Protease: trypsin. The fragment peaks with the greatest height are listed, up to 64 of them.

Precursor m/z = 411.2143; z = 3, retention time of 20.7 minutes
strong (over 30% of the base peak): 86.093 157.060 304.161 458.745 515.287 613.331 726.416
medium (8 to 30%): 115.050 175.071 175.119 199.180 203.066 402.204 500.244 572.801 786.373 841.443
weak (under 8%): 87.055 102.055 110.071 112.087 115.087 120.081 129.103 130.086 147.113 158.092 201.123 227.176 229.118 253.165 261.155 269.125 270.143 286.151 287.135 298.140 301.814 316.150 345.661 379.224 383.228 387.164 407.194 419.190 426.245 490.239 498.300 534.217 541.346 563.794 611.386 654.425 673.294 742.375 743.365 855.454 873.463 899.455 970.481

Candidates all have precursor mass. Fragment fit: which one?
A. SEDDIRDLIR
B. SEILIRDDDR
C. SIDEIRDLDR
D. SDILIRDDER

It is D, SDILIRDDER. Matches among the b and y ions: 2 for A, 2 for B, 5 for C and 11 for D.

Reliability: 0.99
Peak assignments: imm(E) = 102.055, imm(R-NH3) = 112.087, y1-NH3 = 158.092, a2 = 175.071, y1 = 175.119, internal IL-CO = 199.180, internal DI-CO = 201.123, b2 = 203.066, internal IL = 227.176, internal DI = 229.118, y2-H2O = 286.151, y2-NH3 = 287.135, b3-H2O = 298.140, y2 = 304.161, b3 = 316.150, y5^2 = 345.661, internal RDD = 387.164, y6^2 = 402.204, y3 = 419.190, y7^2 = 458.745, internal LIRD = 498.300, internal IRDD = 500.244, y8^2 = 515.287, y4 = 534.217, y9-H2O^2 = 563.794, y9^2 = 572.801, y5-NH3 = 673.294, y6-NH3 = 786.373, y7-NH3 = 899.455